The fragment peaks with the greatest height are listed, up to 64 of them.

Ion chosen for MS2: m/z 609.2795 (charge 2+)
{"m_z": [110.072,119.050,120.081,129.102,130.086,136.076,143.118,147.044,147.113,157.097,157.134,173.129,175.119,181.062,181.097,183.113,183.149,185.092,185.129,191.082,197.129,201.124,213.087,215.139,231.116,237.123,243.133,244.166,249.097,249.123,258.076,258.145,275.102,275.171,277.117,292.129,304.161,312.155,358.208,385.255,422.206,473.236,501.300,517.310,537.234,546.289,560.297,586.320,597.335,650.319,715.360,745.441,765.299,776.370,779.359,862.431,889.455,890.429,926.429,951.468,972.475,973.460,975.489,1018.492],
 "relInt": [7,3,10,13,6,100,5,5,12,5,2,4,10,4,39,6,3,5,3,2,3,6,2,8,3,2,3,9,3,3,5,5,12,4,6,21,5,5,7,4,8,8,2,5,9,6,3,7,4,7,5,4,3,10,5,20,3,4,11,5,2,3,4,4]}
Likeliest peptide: YQFEIDM(ox)QK
Probability: 99%
Calculated monoisotopic mass: 1216.5434 Da
Mass error: +0.8 ppm
Share of listed intensity explained: 57%
Precursor neutral mass: 1216.544 Da
Labelled peaks:
m/z 147.113: y1
m/z 275.171: y2
m/z 422.206: y3
m/z 537.234: y4
m/z 650.319: y5
m/z 779.359: y6
m/z 926.429: y7
m/z 292.129: b2
m/z 129.102: y1-H2O
m/z 130.086: y1-NH3
m/z 258.145: y2-NH3
m/z 358.208: y3-CH4SO
m/z 473.236: y4-CH4SO
m/z 586.320: y5-CH4SO
m/z 715.360: y6-CH4SO
m/z 862.431: y7-CH4SO
m/z 275.102: b2-NH3
m/z 215.139: EI-CO internal
m/z 243.133: EI internal
m/z 249.123: FE-CO internal
m/z 277.117: FE internal
m/z 120.081: Imm-F
m/z 136.076: Imm-Y

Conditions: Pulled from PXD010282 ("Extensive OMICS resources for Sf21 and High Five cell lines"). The study's record names Spodoptera frugiperda and Trichoplusia ni. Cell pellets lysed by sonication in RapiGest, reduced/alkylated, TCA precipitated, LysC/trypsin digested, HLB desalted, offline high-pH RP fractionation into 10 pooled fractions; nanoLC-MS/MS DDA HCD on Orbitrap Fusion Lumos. Experimental condition: strain: Sf21; material: cells; extract: tryptic peptides, high pH reversed-phase prefractionated; method: MaxQuant Andromeda peak list, HCD FTMS. The proteins underwent trypsin digestion. Where isotope peaks gave a fragment's charge, it was converted to its singly charged m/z.